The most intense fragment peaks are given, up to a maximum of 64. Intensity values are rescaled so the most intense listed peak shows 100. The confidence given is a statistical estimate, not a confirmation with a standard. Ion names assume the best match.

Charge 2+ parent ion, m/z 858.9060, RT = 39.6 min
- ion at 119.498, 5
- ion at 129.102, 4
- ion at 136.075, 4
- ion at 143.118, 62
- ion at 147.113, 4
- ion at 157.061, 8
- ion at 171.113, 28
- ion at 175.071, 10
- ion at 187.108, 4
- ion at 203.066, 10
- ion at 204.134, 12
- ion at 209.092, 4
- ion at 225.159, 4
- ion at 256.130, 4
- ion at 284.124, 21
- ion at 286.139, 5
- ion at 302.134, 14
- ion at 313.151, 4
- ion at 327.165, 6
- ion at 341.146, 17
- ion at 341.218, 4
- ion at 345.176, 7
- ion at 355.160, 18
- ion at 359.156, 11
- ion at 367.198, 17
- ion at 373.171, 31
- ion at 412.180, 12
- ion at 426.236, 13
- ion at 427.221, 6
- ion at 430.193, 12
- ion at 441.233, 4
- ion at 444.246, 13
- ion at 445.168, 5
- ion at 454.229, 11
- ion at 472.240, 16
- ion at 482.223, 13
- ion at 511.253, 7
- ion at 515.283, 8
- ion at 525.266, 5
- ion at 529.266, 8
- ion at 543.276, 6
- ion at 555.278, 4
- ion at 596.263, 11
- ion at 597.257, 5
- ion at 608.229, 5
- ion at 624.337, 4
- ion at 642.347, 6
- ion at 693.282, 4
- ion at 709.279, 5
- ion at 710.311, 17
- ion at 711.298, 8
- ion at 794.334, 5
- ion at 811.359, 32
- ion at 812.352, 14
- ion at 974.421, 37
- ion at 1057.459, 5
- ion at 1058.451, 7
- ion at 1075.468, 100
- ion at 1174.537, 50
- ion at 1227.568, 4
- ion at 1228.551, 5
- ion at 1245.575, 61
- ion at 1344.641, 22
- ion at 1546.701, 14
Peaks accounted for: 147.113: y(1), 204.134: y(2), 367.198: y(3), 482.223: y(4), 596.263: y(5), 710.311: y(6), 811.359: y(7), 974.421: y(8), 1075.468: y(9), 1174.537: y(10), 1245.575: y(11), 1344.641: y(12), 1546.701: y(14), 171.113: b(2), 286.139: b(3), 373.171: b(4), 472.240: b(5), 543.276: b(6), 642.347: b(7), 129.102: y(1)-H2O, 187.108: y(2)-NH3, 693.282: y(6)-NH3, 794.334: y(7)-NH3, 1057.459: y(9)-H2O, 1058.451: y(9)-NH3, 1227.568: y(11)-H2O, 1228.551: y(11)-NH3, 355.160: b(4)-H2O, 454.229: b(5)-H2O, 525.266: b(6)-H2O, 624.337: b(7)-H2O, 143.118: a(2), 345.176: a(4), 444.246: a(5), 515.283: a(6), 175.071: int. N(+0.98)S-CO, 203.066: int. N(+0.98)S, 284.124: int. N(+0.98)SV-H2O, 302.134: int. N(+0.98)SV, 445.168: int. TNND, 136.075: immonium Y
Assignment: GIN(+0.98)SVAVTYTNNDYGK, probability 99%
Mods: deamidation on N3; Formula: C74H113N19O28; Monoisotopic mass: 1715.8002 Da; Cleavages seen: 14 of 15; Source protein: Amino acid/amide ABC transporter substrate-binding protein, HAAT family (Pden_3932, A1B904); Position in protein: 161-176; Taxon: Paracoccus denitrificans; Precursor neutral mass: 1715.797 Da; Residues whose order the peaks leave open: G1-I2

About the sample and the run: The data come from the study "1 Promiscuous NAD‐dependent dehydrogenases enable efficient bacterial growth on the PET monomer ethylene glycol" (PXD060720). Taxonomy: Paracoccus denitrificans SD1. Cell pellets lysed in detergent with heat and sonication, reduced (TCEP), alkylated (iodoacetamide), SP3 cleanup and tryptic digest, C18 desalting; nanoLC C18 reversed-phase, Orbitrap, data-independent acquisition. Sample details: material: cells. Digested with trypsin. How were the spectra acquired? On Orbitrap Exploris 480, using HCD.